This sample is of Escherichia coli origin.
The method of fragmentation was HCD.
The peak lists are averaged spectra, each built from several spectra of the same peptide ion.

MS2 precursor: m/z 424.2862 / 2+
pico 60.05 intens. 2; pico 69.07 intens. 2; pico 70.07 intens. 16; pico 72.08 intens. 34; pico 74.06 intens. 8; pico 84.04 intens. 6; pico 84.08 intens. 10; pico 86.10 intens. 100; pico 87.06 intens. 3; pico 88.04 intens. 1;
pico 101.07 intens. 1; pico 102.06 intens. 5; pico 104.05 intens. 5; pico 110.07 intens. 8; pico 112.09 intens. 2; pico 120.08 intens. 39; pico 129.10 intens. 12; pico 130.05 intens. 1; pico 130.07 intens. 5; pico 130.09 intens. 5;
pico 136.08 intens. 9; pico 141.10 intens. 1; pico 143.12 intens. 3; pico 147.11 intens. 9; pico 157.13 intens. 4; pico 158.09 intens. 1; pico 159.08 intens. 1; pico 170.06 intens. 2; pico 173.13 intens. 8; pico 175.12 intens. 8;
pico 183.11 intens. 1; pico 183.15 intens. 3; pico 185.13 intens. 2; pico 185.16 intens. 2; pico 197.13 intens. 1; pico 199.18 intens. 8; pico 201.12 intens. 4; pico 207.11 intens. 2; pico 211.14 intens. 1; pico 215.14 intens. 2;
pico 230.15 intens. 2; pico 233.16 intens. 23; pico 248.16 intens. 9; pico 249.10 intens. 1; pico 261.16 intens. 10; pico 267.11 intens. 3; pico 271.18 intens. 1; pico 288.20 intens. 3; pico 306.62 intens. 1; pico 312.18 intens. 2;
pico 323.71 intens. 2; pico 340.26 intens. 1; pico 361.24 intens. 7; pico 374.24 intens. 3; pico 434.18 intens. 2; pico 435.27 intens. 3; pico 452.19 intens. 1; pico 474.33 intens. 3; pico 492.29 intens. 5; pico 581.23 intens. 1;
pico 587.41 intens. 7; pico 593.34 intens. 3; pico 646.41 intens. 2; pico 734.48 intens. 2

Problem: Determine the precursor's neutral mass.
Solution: A neutral mass of 846.558 Da follows from (m/z − 1.00728) × 2.

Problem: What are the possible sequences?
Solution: LFLILTK
ID confidence: 99%
Alternatives: -

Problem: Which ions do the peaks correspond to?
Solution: 147.11 is y(1), 248.16 is y(2), 361.24 is y(3), 474.33 is y(4), 587.41 is y(5), 734.48 is y(6), 261.16 is b(2), 374.24 is b(3), 129.10 is y(1)-H2O, 130.09 is y(1)-NH3, 230.15 is y(2)-H2O, 233.16 is a(2), 197.13 is int. LT-H2O, 215.14 is int. LT, 340.26 is int. LIL, 74.06 is T immonium, 84.08 is K-NH3 immonium, 86.10 is L/I immonium, 120.08 is F immonium

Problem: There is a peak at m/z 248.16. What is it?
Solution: The ion y(2) gives the peak at m/z 248.16; it corresponds to the last 2 residues (TK), charge 1+.

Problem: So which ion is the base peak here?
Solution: The peak at m/z 86.10 comes from L/I immonium, that is, the immonium ion of leucine or isoleucine.

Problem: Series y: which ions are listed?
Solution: y1, y2, y3, y4, y5 and y6.